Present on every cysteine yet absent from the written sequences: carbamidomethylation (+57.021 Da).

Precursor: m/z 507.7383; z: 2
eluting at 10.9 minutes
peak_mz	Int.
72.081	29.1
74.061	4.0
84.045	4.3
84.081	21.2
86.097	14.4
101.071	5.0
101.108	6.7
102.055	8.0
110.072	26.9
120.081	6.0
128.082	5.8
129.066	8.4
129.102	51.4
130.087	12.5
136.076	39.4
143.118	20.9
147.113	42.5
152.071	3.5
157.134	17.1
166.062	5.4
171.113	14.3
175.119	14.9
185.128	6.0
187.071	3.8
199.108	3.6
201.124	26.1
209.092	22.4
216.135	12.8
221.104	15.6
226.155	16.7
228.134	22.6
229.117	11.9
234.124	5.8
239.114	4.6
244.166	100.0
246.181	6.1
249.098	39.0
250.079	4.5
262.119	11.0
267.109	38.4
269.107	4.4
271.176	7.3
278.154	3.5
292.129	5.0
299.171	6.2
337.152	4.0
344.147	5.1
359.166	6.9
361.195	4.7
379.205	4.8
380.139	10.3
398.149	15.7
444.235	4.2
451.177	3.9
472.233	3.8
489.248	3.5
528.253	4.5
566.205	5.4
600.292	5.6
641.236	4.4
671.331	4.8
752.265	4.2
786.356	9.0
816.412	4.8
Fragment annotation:
y(1) 147.113
y(2) 278.154
y(4) 472.233
y(6) 600.292
y(7) 671.331
y(8) 786.356
b(2) 229.117
b(3) 344.147
y(1)-H2O 129.102
y(1)-NH3 130.087
a(2) 201.124
Imm-V 72.081
Imm-E-H2O 84.045
Imm-K-NH3 84.081
Imm-K 101.108
Imm-E 102.055
Imm-H 110.072
Proposed sequence: VEDAGAGHMK - near certain, 99%
Formula: C41H67N13O15S
Calculated monoisotopic mass: 1013.4600 Da
Share of listed intensity explained: 32%
Cleavages seen: 6 of 9
From protein: Electron transfer flavoprotein subunit beta (etfb-1, Q9TXI4)
Organism: Caenorhabditis elegans
Neutral mass: 1013.462 Da
Order taken from the database: V1-E2, G5-A6, G7-H8

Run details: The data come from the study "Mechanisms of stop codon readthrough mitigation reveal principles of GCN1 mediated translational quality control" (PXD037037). Organisms in this study: Caenorhabditis elegans and Homo sapiens. The digest was prepared with trypsin. Instrument: Q Exactive HF, HCD.